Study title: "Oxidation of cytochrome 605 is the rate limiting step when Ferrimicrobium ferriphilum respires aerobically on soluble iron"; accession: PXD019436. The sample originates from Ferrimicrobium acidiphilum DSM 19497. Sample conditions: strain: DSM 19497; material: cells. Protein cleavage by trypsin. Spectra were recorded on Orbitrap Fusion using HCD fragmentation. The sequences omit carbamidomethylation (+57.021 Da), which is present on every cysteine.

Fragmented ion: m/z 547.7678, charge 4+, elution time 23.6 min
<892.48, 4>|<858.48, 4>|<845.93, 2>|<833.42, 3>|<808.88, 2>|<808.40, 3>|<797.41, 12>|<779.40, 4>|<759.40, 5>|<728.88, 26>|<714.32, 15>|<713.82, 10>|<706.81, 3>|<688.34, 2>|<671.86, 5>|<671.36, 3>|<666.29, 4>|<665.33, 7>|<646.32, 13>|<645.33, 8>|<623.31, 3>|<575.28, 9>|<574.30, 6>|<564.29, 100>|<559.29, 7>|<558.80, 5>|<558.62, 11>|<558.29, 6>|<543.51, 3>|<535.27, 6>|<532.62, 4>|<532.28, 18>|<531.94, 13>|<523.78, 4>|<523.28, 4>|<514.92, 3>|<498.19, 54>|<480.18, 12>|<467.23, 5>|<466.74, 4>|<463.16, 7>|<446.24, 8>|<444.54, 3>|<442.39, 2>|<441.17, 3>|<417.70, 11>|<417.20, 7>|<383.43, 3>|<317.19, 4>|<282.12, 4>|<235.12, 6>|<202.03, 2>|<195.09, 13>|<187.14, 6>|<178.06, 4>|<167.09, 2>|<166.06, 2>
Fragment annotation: y15+++ = 564.29, b5+ = 498.19, y13++ = 728.88, y14+++ iso1 = 532.28, y6+ = 646.32, y14+++ = 531.94, b2+ = 195.09, y14++ = 797.41, b5-H2O+ = 480.18, y5+ = 575.28, y4+ = 446.24, y18+++ = 665.33, PH internal = 235.12, y7+ = 759.40, y12++ = 671.86, y3+ = 317.19, y8+ = 858.48, b3+ = 282.12, precursor-NH3++++ = 543.51, HSTD internal = 441.17, b14+++ = 514.92, y15++ = 845.93, a2+ = 167.09
Proposed sequence: GHSTDPHNNRVDVLAQ[Deamidated]EAAR
P(correct): 80%
Close rivals: GHSTDPHNN[Deamidated]RVDVLAQEAAR - 10%; GHSTDPHN[Deamidated]NRVDVLAQEAAR - 5%
Protein match: ribonuclease H (rnhA, A0A0D8FYI5)
Location: 84-103
Measured neutral mass: 2187.042 Da